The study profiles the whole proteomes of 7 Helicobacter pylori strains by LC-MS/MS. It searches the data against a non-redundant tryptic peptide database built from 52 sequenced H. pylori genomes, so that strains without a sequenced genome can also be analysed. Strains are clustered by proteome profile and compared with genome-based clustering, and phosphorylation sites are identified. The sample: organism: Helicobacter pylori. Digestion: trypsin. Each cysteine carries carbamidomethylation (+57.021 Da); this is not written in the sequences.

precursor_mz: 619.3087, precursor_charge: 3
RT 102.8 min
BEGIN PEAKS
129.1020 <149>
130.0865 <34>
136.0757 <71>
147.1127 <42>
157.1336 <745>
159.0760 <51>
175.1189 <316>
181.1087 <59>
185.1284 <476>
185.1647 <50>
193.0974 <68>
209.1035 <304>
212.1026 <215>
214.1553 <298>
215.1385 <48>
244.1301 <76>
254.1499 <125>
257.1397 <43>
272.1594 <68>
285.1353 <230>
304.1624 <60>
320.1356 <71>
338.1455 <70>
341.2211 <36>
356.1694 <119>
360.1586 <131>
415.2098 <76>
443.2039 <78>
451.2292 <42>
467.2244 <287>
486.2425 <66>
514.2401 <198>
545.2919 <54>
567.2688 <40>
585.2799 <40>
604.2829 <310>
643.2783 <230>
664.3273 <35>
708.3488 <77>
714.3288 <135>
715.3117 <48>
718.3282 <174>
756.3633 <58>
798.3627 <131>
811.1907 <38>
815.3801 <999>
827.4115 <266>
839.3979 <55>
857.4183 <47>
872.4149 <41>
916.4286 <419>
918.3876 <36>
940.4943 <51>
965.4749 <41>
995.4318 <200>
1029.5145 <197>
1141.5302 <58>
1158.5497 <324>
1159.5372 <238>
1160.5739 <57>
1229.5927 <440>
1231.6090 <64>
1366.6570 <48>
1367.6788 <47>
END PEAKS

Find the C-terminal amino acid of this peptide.
Arginine, symbol R.

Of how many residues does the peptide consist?
Residue count: 16.

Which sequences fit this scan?
#1 LASAFHAEITPHNYER | 98%

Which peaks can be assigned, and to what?
136.08 = imm Y | 157.13 = a2 | 159.08 = internal-AS | 175.12 = y1 | 181.11 = internal-HA-CO | 185.13 = b2 | 209.10 = internal-HA | 215.14 = internal-IT | 254.15 = b3-H2O | 257.14 = internal-FH-CO | 272.16 = b3 | 285.14 = internal-FH | 304.16 = y2 | 320.14 = internal-HAE-H2O | 338.15 = internal-HAE | 356.17 = internal-AFH | 443.20 = internal-SAFH | 451.23 = internal-HAEI | 467.22 = y3 | 718.33 = y5 | 798.36 = y6-NH3 | 815.38 = y6 | 827.41 = b8 | 916.43 = y7 | 940.49 = b9 | 1029.51 = y8 | 1141.53 = y9-NH3 | 1158.55 = y9 | 1229.59 = y10 | 1366.66 = y11